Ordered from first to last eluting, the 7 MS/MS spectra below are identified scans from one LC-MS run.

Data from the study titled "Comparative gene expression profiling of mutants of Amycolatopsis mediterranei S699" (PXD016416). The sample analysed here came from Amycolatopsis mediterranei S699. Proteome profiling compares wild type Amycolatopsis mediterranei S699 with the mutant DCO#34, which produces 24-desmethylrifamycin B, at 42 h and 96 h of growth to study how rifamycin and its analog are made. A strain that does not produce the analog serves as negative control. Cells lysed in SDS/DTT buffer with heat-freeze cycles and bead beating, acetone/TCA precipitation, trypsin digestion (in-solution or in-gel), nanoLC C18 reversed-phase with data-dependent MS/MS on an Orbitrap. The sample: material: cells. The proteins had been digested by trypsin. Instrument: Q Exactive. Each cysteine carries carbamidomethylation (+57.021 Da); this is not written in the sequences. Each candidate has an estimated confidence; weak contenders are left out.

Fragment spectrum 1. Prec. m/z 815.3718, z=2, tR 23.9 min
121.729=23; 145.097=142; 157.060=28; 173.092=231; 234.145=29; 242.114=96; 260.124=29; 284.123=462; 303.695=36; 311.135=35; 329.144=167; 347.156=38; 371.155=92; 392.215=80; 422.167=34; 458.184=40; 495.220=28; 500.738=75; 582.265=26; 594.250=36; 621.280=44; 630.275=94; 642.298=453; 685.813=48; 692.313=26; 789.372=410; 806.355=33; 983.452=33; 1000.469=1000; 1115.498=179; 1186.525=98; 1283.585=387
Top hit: TASSPADPNPANDSASK, near certain
Protein: DUF11 domain-containing protein (RAM_06845, A0A9R0NSK5)
Measured neutral mass: 1628.729 Da
Order not shown by the fragments: T1-A2, P8-N9, N12-D13, S14-A15, S16-K17
Peak annotations: y2 at 234.15, y4 at 392.22, y6 at 621.28, y7 at 692.31, y8 at 789.37, y10 at 1000.47, y10++ at 500.74, y11 at 1115.50, y12 at 1186.53, y13 at 1283.59, y13++ at 642.30, y14++ at 685.81, b2 at 173.09, b3 at 260.12, b4 at 347.16, b7 at 630.28, y10-NH3 at 983.45, b3-H2O at 242.11, b4-H2O at 329.14, a2 at 145.10, internal-PAD at 284.12, internal-SPAD at 371.16, internal-PADPN at 495.22

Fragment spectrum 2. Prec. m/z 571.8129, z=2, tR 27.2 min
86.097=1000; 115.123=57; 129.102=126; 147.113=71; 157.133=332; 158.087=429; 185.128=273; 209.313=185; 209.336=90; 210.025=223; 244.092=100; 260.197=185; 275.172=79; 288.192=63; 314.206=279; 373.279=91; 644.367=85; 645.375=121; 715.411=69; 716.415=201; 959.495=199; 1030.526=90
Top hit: IADQANAALQK, near certain
Protein: ABC3 transporter permease C-terminal domain-containing protein (RAM_47535, A0A9R0P8Y1)
Measured neutral mass: 1141.611 Da
Order not shown by the fragments: I1-A2, D3-Q4, N6-L9
Peak annotations: y1 at 147.11, y2 at 275.17, y6 at 644.37, y7 at 715.41, b2 at 185.13, y1-H2O at 129.10, a2 at 157.13, internal-DQ at 244.09, Imm-L/I at 86.10

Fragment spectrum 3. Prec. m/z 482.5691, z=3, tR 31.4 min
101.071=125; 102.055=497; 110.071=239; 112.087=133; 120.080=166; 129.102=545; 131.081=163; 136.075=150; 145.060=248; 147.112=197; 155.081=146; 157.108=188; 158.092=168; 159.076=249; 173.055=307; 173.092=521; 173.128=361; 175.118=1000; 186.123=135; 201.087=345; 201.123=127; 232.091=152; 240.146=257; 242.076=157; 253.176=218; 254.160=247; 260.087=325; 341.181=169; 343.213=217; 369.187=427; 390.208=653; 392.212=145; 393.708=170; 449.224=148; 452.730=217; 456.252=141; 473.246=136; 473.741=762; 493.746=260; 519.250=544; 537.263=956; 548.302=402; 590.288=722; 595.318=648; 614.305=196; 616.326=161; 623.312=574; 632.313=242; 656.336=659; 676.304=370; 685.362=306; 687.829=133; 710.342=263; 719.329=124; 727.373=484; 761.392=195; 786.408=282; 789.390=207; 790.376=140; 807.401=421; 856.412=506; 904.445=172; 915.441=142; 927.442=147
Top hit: DGSISAETHGVTGSK, near certain
Protein: DUF2997 domain-containing protein (RAM_43625, A0A9R0P6L8)
Measured neutral mass: 1444.685 Da
Order not shown by the fragments: D1-G2, G10-V11, T12-S14
Peak annotations: y1 at 147.11, y4 at 392.21, y6 at 548.30, y7 at 685.36, y8 at 786.41, y8++ at 393.71, y9 at 915.44, y10++ at 493.75, y11++ at 537.26, b2 at 173.06, b3 at 260.09, y1-H2O at 129.10, y9-H2O++ at 449.22, b3-H2O at 242.08, a2 at 145.06, a3 at 232.09, Imm-E at 102.06, Imm-H at 110.07
Probable second peptide in the scan: AELRADAEAESQR/3 at m/z 482.57, with y1 at 175.12, b2 at 201.09, y3 at 390.21, y4 at 519.25, y5 at 590.29, b6 at 656.34, y6 at 719.33, b7 at 727.37, b8 at 856.41

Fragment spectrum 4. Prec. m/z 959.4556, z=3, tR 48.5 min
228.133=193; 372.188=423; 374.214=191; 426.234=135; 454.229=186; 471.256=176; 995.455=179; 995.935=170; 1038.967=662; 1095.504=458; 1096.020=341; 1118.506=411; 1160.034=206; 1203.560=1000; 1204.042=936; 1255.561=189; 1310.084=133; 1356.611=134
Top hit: SGLNVSEISYGNWLTHGSQVEEDQAR, very likely
Protein: Aldo/keto reductase (RAM_11130, A0A9R0NU85)
Measured neutral mass: 2875.345 Da
Order not shown by the fragments: S1-N4, Y10-L14, G17-D23, Q24-R26
Peak annotations: y3 at 374.21, y10 at 1118.51, y11 at 1255.56, y12 at 1356.61, y17++ at 995.46, y18++ at 1038.97, y19++ at 1095.50, y20++ at 1160.03, y21++ at 1203.56, b4 at 372.19, b5 at 471.26, b5-NH3 at 454.23, internal-LN at 228.13

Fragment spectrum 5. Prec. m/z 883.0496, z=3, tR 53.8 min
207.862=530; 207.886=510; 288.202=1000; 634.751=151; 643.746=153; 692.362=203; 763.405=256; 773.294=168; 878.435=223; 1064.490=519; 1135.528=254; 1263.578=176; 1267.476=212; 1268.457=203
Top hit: NGYADHDYFDSVQADADAFAADLR, very likely
Protein: Pyruvate dehydrogenase (Acetyl-transferring) E1 component, alpha subunit (RAM_47265, A0A9R0P7S7)
Measured neutral mass: 2646.127 Da
Order not shown by the fragments: N1-D7, Y8-V12, D15-A16, F19-D22, L23-R24
Peak annotations: y2 at 288.20, y6 at 692.36, y7 at 763.41, y8 at 878.44, y10 at 1064.49, y11 at 1135.53, y12 at 1263.58, b7 at 773.29, b11-H2O at 1267.48, b11-NH3 at 1268.46

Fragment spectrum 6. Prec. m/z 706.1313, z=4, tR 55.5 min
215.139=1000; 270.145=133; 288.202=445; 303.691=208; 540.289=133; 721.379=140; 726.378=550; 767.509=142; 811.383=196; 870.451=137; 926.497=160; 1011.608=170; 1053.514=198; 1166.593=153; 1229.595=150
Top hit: TLLEPLREEADLVLDTSSLSVHDLR, very likely
Protein: GlmZ(SRNA)-inactivating NTPase (RAM_14125, A0A9R0NVC5)
Measured neutral mass: 2820.496 Da
Order not shown by the fragments: T1-L2, L3-L12, V13-L14, D15-S17, S18-L19, S20-V21, H22-D23, L24-R25
Peak annotations: y2 at 288.20, y4 at 540.29, y6 at 726.38, y8 at 926.50, y11 at 1229.60, y13++ at 721.38, b2 at 215.14

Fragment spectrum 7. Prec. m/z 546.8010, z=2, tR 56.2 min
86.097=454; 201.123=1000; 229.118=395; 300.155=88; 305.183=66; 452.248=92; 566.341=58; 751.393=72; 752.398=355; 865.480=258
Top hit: DLLDALFTGK, very likely
Protein: Cystathionine beta-synthase (RAM_41650, A0A9R0P5N4)
Measured neutral mass: 1091.587 Da
Order not shown by the fragments: D1-L2, D4-L6, T8-K10
Peak annotations: y3 at 305.18, y4 at 452.25, y7 at 751.39, b2 at 229.12, a2 at 201.12, internal-LDA at 300.16, Imm-L/I at 86.10